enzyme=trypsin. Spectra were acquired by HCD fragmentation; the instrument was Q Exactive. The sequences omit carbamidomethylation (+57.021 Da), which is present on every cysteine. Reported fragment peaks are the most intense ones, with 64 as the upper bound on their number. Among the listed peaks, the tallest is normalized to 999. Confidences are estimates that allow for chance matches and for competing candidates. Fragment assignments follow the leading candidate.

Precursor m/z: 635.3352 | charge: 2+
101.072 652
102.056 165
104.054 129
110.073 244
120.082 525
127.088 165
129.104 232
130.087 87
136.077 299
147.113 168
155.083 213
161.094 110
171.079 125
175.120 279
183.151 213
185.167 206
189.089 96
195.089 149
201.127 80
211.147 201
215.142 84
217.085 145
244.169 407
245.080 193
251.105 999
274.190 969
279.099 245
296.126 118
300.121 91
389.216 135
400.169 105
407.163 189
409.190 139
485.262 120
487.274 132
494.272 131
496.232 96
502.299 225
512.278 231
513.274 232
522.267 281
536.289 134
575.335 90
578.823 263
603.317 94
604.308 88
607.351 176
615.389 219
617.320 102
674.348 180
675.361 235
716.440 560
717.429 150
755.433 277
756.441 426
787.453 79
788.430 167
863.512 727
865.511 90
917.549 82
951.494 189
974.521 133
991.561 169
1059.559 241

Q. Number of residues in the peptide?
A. A total of 10 residues.

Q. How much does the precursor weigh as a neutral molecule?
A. M = (m/z − 1.00728) × 2 = 1268.656 Da.

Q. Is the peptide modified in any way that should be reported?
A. No, nothing to report.

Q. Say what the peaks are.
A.
- y1 +R, 175.120
- y2 +V, 274.190
- y3 +D, 389.216
- y4 +L, 502.299
- y5 +I, 615.389
- y6 +T, 716.440
- y7 +F, 863.512
- y8 +Q, 991.561
- b2 +DY, 279.099
- b3 +Q, 407.163
- y8-NH3, 974.521
- y8-H2O(2+), 487.274
- a2, 251.105
- internal-TI, 215.142
- Q immonium, 101.072
- F immonium, 120.082
- Y immonium, 136.077

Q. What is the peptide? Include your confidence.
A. DYQFTILDVR (0.99)